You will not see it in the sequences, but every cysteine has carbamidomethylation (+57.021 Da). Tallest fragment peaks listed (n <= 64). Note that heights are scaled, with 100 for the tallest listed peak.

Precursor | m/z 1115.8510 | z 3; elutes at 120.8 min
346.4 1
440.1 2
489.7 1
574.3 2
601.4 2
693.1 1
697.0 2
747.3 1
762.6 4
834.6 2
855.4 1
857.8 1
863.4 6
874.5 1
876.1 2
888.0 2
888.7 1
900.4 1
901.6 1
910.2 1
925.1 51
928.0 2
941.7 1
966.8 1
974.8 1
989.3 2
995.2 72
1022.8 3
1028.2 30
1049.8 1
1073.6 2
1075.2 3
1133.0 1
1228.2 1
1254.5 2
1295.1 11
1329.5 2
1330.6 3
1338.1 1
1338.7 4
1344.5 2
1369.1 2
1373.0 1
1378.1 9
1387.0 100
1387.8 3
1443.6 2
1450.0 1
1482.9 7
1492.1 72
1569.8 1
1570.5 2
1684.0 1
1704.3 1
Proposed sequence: YTVPLPSPVQDSENLSGESGSFYEGTDDKAR
Reliability: highly likely, 90%
PTMs: none; Monoisotopic mass: 3344.5321 Da; Matched intensity: 79%; Bond coverage: 6 of 30; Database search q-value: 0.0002; Protein: Microtubule-associated protein (MAP2, F1MEW3); Position in protein: 1043-1073; Precursor neutral mass: 3344.531 Da; Stretches of unproven order: Y1-T2, P4-L5, P6-S7, P8-D11, S12-E24, G25-R31
Identified fragments:
y26++	1387.0
y28+++	995.2
y28++	1492.1
y26+++	925.1
y29+++	1028.2
y28-H2O++	1482.9
y24+++	863.4
y7	762.6
y20++	1075.2

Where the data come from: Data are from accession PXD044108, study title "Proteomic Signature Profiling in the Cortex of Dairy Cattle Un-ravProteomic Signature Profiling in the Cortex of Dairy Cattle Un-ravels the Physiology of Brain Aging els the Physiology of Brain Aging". The material is from Bos taurus. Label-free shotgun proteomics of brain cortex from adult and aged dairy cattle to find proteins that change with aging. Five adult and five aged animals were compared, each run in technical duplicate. Recorded for this sample: material: brain cortex; health: healthy; treatment: adult (7-12 years). Digest: trypsin. Instrument: LTQ Orbitrap, CID. Fragment m/z values are accurate only to about 0.5.